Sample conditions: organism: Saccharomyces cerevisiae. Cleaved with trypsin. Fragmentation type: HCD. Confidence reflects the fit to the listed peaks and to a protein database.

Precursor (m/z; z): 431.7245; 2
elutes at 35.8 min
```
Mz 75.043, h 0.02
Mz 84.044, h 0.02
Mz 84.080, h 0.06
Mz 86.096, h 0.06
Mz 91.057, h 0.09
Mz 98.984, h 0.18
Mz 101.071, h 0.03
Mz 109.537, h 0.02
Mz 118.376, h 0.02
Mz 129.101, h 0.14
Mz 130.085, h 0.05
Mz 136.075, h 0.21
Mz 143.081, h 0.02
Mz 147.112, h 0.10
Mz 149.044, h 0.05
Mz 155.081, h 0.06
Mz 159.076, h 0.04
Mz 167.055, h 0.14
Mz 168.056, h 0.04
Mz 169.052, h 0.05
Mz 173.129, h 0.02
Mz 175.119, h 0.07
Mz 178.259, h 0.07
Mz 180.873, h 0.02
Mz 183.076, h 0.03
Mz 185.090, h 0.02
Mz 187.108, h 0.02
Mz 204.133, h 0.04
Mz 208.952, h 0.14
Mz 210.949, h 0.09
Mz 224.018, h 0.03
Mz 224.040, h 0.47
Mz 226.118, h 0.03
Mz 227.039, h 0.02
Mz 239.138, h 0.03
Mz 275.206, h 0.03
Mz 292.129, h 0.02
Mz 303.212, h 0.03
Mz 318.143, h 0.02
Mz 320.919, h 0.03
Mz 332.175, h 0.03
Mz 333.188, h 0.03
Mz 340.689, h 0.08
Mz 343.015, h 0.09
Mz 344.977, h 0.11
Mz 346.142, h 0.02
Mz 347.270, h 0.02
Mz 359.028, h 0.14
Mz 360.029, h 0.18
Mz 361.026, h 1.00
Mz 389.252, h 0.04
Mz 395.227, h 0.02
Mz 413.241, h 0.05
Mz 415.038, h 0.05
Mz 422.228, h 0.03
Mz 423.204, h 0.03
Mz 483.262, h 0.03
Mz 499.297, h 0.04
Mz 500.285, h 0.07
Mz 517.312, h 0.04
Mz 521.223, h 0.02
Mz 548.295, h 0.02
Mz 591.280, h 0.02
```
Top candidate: (pyro)-QAYQNKK (98%)
Modified residues: cyclisation to pyroglutamate on the N-terminus
Mass error: -0.0 ppm
Intensity explained: 23%
Bonds covered: 5 of 6
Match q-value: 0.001
Marked peaks:
```
Mz 75.043, h 0.02, id n/a
Mz 84.044, h 0.02, id a1
Mz 84.080, h 0.06, id immonium K-NH3
Mz 86.096, h 0.06, id n/a
Mz 91.057, h 0.09, id n/a
Mz 98.984, h 0.18, id n/a
Mz 101.071, h 0.03, id immonium Q
Mz 109.537, h 0.02, id n/a
Mz 118.376, h 0.02, id n/a
Mz 129.101, h 0.14, id y1-H2O
Mz 130.085, h 0.05, id y1-NH3
Mz 136.075, h 0.21, id immonium Y
Mz 143.081, h 0.02, id n/a
Mz 147.112, h 0.10, id y1
Mz 149.044, h 0.05, id n/a
Mz 155.081, h 0.06, id a2
Mz 159.076, h 0.04, id n/a
Mz 167.055, h 0.14, id n/a
Mz 168.056, h 0.04, id n/a
Mz 169.052, h 0.05, id n/a
Mz 173.129, h 0.02, id n/a
Mz 175.119, h 0.07, id n/a
Mz 178.259, h 0.07, id n/a
Mz 180.873, h 0.02, id n/a
Mz 183.076, h 0.03, id b2
Mz 185.090, h 0.02, id n/a
Mz 187.108, h 0.02, id n/a
Mz 204.133, h 0.04, id n/a
Mz 208.952, h 0.14, id n/a
Mz 210.949, h 0.09, id n/a
Mz 224.018, h 0.03, id n/a
Mz 224.040, h 0.47, id n/a
Mz 226.118, h 0.03, id n/a
Mz 227.039, h 0.02, id n/a
Mz 239.138, h 0.03, id n/a
Mz 275.206, h 0.03, id y2
Mz 292.129, h 0.02, id n/a
Mz 303.212, h 0.03, id n/a
Mz 318.143, h 0.02, id a3
Mz 320.919, h 0.03, id n/a
Mz 332.175, h 0.03, id y5-NH3++
Mz 333.188, h 0.03, id n/a
Mz 340.689, h 0.08, id y5++
Mz 343.015, h 0.09, id n/a
Mz 344.977, h 0.11, id n/a
Mz 346.142, h 0.02, id b3
Mz 347.270, h 0.02, id n/a
Mz 359.028, h 0.14, id n/a
Mz 360.029, h 0.18, id n/a
Mz 361.026, h 1.00, id n/a
Mz 389.252, h 0.04, id y3
Mz 395.227, h 0.02, id n/a
Mz 413.241, h 0.05, id n/a
Mz 415.038, h 0.05, id n/a
Mz 422.228, h 0.03, id n/a
Mz 423.204, h 0.03, id parent-NH3++
Mz 483.262, h 0.03, id n/a
Mz 499.297, h 0.04, id y4-H2O
Mz 500.285, h 0.07, id y4-NH3
Mz 517.312, h 0.04, id y4
Mz 521.223, h 0.02, id n/a
Mz 548.295, h 0.02, id n/a
Mz 591.280, h 0.02, id n/a
```